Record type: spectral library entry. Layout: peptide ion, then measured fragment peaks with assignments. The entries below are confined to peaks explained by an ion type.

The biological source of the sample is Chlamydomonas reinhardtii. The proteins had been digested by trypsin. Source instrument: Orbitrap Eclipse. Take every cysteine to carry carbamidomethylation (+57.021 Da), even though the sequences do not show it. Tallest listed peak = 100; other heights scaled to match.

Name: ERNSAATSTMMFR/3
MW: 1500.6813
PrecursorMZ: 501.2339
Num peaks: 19
175.119 23 y1
279.635 15 b5^2
315.154 13 b6^2
322.187 21 y2
365.677 14 b7^2
453.227 77 y3
487.226 22 b4
495.230 60 p-H2O^3
495.565 61 p-H2O^3 isotope
558.263 64 b5
584.268 100 y4
601.305 19 a6
629.299 98 b6
685.315 75 y5
712.336 14 b7-H2O
730.347 26 b7
772.347 64 y6
799.366 14 b8-H2O
873.394 23 y7
Posterior probability: 0.99

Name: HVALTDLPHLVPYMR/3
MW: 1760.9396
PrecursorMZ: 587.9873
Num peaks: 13
157.134 29 AL-CO internal
185.129 29 AL internal
209.140 100 a2
237.134 87 b2
492.767 39 b9^2
506.773 44 y8^2
566.276 71 y4
637.328 36 b6
665.345 48 y5
763.413 100 y13^2
778.428 85 y6
915.489 41 y7
1012.539 46 y8
Posterior probability: 0.99

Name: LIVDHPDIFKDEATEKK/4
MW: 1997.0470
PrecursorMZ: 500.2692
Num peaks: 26
199.180 65 a2
213.087 5 PD internal
227.175 15 b2
253.093 11 DH internal
275.208 12 y2
352.161 16 VDH internal
474.249 5 y12^3
474.583 7 y12^3 isotope
505.298 5 y4
519.935 11 y13^3
520.270 12 y13^3 isotope
558.278 6 y14^3
558.612 11 y14^3 isotope
576.335 6 y5
591.300 69 y15^3
591.635 100 y15^3 isotope
628.995 16 y16^3
629.329 32 y16^3 isotope
705.378 7 y6
710.869 21 y12^2
711.370 30 y12^2 isotope
779.398 4 y13^2
779.900 7 y13^2 isotope
820.404 15 y7
836.913 5 y14^2
948.498 5 y8
Posterior probability: 0.99